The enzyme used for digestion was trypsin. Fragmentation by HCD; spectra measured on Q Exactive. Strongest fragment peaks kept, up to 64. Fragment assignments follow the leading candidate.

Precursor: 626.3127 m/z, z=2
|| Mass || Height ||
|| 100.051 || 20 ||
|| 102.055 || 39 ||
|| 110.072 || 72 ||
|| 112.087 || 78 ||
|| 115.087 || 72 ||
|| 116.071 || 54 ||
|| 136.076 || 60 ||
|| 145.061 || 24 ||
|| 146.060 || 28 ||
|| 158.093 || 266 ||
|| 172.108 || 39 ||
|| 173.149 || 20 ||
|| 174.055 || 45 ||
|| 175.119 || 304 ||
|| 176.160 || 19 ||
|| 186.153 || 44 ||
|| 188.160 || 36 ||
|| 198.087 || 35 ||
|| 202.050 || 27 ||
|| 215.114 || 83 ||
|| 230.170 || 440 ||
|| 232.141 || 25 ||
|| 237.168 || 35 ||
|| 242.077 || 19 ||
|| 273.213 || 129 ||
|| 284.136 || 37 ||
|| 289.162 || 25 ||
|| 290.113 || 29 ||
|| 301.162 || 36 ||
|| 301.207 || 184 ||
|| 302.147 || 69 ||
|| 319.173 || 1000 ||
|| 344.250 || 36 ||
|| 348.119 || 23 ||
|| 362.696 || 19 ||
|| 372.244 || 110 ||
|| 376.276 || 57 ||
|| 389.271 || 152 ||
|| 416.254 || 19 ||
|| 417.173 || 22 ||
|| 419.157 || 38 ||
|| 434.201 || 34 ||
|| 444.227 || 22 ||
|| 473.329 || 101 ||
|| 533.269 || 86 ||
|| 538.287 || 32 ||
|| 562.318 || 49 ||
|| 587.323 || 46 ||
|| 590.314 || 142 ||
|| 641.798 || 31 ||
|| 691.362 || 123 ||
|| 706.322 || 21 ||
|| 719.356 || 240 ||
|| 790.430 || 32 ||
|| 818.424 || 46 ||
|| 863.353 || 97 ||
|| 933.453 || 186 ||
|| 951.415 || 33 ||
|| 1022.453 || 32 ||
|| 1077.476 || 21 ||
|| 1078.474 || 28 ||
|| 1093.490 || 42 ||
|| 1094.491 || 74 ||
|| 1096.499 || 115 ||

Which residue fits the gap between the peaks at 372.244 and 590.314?
Observed 218.070, residue mass 218.069, matched to tryptophan (W) with dioxidation.

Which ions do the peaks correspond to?
175.119 y1 +R
232.141 y2 +G
319.173 y3 +S
434.201 y4 +D
533.269 y5 +V
951.415 y8 +AW(+31.99)E
301.207 b1 +(+229.16)-A
372.244 b2 +A
590.314 b3 +W(+31.99)
719.356 b4 +E
818.424 b5 +V
933.453 b6 +D
158.093 y1-NH3
215.114 y2-NH3
301.162 y3-H2O
302.147 y3-NH3
417.173 y4-NH3
863.353 y7-NH3
273.213 a1
344.250 a2
562.318 a3
691.362 a4
790.430 a5
145.061 internal SG
290.113 internal AW(+31.99)
348.119 internal W(+31.99)E
419.157 internal AW(+31.99)E
102.055 imm E
112.087 imm R-NH3
230.170 intact tag

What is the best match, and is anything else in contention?
(+229.16)-AAW(+31.99)EVDSGR
Assignment confidence: 90%
Next best: -

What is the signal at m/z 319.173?
The peak at m/z 319.173 is the ion y3, which here means the last 3 residues (SGR), charge 1+.